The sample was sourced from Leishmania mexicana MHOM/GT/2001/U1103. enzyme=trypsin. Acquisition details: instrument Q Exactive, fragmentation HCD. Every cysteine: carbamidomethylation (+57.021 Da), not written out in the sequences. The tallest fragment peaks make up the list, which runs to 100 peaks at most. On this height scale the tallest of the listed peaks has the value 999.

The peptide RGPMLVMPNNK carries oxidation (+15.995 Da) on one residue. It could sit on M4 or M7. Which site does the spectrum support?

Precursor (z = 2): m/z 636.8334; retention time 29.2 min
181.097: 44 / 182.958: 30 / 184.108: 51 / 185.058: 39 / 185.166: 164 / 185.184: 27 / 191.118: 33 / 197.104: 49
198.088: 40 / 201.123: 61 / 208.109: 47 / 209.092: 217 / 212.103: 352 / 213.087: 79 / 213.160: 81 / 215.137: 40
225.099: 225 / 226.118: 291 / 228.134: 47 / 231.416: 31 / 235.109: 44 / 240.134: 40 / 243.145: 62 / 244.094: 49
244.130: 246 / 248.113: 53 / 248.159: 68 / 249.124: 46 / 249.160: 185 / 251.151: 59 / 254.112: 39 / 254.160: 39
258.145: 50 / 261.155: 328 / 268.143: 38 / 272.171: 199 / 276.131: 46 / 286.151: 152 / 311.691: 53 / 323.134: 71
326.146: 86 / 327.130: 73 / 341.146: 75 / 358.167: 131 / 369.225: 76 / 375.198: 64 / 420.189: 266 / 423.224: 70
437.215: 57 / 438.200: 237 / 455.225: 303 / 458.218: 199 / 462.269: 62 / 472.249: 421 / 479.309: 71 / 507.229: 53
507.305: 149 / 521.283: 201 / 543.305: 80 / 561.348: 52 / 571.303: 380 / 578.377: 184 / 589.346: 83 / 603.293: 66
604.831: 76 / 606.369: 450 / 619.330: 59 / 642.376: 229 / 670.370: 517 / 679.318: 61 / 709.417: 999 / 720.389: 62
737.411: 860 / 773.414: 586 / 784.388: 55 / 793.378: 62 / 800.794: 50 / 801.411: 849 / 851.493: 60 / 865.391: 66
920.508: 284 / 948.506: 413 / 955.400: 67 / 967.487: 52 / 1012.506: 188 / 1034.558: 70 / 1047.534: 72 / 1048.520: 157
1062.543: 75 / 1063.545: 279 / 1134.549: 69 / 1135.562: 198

Modification at M4 explains b4 at 458.218, b5 at 571.303 and b6 at 670.370; modification at M7 does not. Localized to M4: RGPM(ox)LVMPNNK.

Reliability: high, 99%
Fragment ions:
- 197.10: b2-NH3
- 243.15: y2-H2O
- 244.13: y2-NH3
- 261.16: y2
- 286.15: b5^2
- 326.15: int. PNN
- 375.20: y3
- 455.23: y4-NH3
- 458.22: b4
- 472.25: y4
- 507.31: b5-CH4SO
- 543.31: a5
- 571.30: b5
- 603.29: y5
- 604.83: precursor-CH4SO^2
- 606.37: b6-CH4SO
- 642.38: a6
- 670.37: b6
- 737.41: b7-CH4SO
- 773.41: a7
- 784.39: b7-NH3
- 801.41: b7
- 948.51: b9-CH4SO
- 1012.51: b9